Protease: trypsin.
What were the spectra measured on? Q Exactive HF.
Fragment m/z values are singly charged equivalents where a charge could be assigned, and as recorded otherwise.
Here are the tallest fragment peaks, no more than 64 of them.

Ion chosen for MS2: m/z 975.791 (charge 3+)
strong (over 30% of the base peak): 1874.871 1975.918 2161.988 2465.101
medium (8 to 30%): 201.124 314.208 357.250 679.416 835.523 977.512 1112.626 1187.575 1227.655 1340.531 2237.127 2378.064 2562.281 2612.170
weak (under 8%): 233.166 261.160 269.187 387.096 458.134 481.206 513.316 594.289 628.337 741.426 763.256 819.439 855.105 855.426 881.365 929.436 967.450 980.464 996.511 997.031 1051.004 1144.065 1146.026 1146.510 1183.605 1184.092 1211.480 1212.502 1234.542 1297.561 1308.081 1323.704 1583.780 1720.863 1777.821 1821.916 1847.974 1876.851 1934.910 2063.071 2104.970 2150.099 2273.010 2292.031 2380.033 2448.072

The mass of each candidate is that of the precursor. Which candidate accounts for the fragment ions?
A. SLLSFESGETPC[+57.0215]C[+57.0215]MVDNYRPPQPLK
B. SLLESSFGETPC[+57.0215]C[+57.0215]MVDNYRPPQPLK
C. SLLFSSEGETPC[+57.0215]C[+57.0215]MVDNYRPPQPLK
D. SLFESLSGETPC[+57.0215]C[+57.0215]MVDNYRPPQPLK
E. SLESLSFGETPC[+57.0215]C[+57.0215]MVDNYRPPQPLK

Option C. The number of matched b and y ions is 14 for A, 13 for B, 16 for C, 11 for D and 11 for E.

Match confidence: very strong, 99%
Peak annotations: 357.250 y3+, 679.416 y6+, 835.523 y7+, 1112.626 y9+, 1227.655 y10+, 1777.821 y14+, 1874.871 y15+, 1975.918 y16+, 2104.970 y17+, 2161.988 y18+, 1146.026 y19++, 2378.064 y20+, 2465.101 y21+, 2612.170 y22+, 201.124 b2+, 314.208 b3+, 929.436 y15-NH3++, 2273.010 y19-H2O+, 2448.072 y21-NH3+, 233.166 internal LF-CO, 261.160 internal LF, 763.256 internal PC[+57.0215]C[+57.0215]MVD